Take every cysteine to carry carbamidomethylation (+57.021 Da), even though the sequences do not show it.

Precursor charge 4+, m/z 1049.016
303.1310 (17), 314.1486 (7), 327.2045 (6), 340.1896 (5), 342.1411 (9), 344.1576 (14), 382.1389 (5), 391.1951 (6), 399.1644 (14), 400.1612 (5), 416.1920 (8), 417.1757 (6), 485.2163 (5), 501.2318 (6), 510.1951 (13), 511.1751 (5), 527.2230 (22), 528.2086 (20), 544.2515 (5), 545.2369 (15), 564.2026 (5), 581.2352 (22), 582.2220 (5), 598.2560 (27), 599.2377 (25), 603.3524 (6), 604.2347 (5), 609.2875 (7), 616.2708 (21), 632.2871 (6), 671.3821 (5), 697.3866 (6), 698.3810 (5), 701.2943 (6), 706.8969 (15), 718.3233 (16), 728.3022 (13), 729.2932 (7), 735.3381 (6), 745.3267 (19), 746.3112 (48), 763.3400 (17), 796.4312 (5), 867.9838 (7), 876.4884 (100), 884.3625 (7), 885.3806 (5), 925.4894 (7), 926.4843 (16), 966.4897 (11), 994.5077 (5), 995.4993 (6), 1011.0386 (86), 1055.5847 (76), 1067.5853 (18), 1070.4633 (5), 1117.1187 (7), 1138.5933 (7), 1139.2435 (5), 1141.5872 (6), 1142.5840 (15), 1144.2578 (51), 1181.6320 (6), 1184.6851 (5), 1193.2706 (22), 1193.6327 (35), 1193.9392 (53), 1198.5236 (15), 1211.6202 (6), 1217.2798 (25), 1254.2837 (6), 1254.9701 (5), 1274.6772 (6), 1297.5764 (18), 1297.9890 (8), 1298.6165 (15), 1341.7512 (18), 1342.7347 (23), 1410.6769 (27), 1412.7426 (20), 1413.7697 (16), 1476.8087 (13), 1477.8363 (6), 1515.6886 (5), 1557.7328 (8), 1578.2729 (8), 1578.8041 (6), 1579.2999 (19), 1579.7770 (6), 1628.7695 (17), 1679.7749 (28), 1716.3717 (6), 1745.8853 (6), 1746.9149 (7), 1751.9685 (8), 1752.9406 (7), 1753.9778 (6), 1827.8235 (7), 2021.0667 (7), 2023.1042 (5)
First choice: SNTGGQAFPQCVFDHWQVLPGDPLEAGTKPNQIVLDTR [highly likely, 90%]
Modifications: only the fixed ones; Formula: C185H282N52O58S; Calculated mass: 4192.0436 Da; Matched intensity: 54%; Bond coverage: 15 of 37; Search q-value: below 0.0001; Source protein: Elongation factor 2 (eef-2, P29691); Protein positions: 796-833; Neutral mass: 4192.035 Da; Residues whose order the peaks leave open: S1-T3, P9-D14, H15-Q17, P20-D22, P23-E25, G27-K29, P30-I33, V34-L35, D36-R38
Fragment annotation: 303.1310 is b3 | 314.1486 is int GGQA | 327.2045 is int TKP | 340.1896 is int PLE | 342.1411 is b4-H2O | 344.1576 is int TGGQ | 391.1951 is y3 | 399.1644 is b5-H2O | 400.1612 is int FDH | 417.1757 is b5 | 485.2163 is int PQCV | 527.2230 is b6-H2O | 528.2086 is b6-NH3 | 545.2369 is b6 | 598.2560 is b7-H2O | 599.2377 is b7-NH3 | 603.3524 is y5 | 609.2875 is int PGDPLE | 616.2708 is b7 | 632.2871 is int PQCVF | 671.3821 is y12++ | 698.3810 is y13-NH3++ | 706.8969 is y13++ | 745.3267 is b8-H2O | 746.3112 is b8-NH3 | 763.3400 is b8 | 867.9838 is y16-NH3++ | 876.4884 is y16++ | 925.4894 is y17-NH3++ | 1011.0386 is y19++ | 1055.5847 is y9 | 1067.5853 is y20++ | 1117.1187 is y21++ | 1144.2578 is y30+++ | 1193.2706 is y31+++ | 1341.7512 is y12 | 1342.7347 is y24++ | 1751.9685 is y16 | 2021.0667 is y19

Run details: Taxon: Caenorhabditis elegans. Experimental condition: material: whole animals, neuronal proteins labelled by TurboID; genotype: pan-neuronal pkc-1(A160E) gain of function; pan-neuronal TurboID; time: young adult; extract: streptavidin-enriched proteins, total peptides. Protease used: trypsin. The mass spectrometer used was Q Exactive HF, with HCD as the fragmentation method.